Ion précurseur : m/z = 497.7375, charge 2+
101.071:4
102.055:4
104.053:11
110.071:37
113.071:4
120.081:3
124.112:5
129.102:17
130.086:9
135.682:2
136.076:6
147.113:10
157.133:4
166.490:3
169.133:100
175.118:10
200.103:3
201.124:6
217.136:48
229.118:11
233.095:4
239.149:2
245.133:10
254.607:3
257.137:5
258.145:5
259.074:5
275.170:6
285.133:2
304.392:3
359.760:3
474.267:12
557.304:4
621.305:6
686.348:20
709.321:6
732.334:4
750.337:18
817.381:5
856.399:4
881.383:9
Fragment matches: Imm-Q 101.071 | Imm-E 102.055 | Imm-M 104.053 | y1-18 129.102 | y1-17 130.086 | y1 147.113 | a2 217.136 | b2 245.133 | y2-17 258.145 | y2 275.170 | y4 474.267 | y5-64 557.304 | y5 621.305 | y6-64 686.348 | y6-18 732.334 | y6 750.337 | y7 881.383
Best match: LMEM(ox)AQQK
Reliability: almost certain
Also possible: n/a
Molecular formula: C40H71N11O14S2 | Calculated mass: 993.4623 Da | Error: -1.9 ppm | Intensity explained: 45% | Cleavages seen: 6 of 7 | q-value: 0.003 | Measured neutral mass: 993.460 Da

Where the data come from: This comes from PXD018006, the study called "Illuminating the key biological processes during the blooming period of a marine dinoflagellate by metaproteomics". Sample origin: Prorocentrum donghaiense. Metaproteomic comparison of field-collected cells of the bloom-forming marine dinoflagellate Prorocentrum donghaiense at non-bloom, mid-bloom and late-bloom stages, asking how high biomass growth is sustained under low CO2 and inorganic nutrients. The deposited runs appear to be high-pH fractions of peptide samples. Recorded for this sample: material: cells (field phytoplankton); setting: coastal sea, dinoflagellate bloom area; extract: tryptic peptides, high-pH reversed-phase fraction. Enzymatic digestion was performed using trypsin. Acquired on Q Exactive HF with HCD.